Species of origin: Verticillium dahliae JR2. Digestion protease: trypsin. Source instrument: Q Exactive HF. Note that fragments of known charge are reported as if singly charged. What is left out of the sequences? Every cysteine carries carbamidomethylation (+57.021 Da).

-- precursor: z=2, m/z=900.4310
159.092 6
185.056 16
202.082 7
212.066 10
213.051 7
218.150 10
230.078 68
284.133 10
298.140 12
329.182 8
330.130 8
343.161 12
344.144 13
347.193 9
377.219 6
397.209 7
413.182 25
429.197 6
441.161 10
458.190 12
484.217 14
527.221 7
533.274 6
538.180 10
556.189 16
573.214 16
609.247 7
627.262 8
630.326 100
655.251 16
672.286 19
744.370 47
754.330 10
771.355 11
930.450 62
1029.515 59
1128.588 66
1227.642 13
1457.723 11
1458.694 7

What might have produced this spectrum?
DNLDDVVVWNPWEAK [0.99]

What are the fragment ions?
159.092  Imm-W
202.082  a2
212.066  b2-H2O
213.051  b2-NH3
218.150  y2
230.078  b2
329.182  y3-H2O
330.130  internal-DDV
343.161  b3
344.144  internal-LDD
347.193  y3
413.182  internal-PWE
429.197  internal-DDVV
441.161  b4-NH3
458.190  b4
484.217  internal-PWEA
533.274  y4
556.189  b5-NH3
573.214  b5
630.326  y5
672.286  b6
744.370  y6
754.330  b7-NH3
771.355  b7
930.450  y7
1029.515  y8
1128.588  y9

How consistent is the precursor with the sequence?
Theoretical m/z = 900.4336, thus error = -2.9 ppm.

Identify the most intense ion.
Ion: y5. m/z: 630.326. Corresponds to the last 5 residues (PWEAK), charge 1+.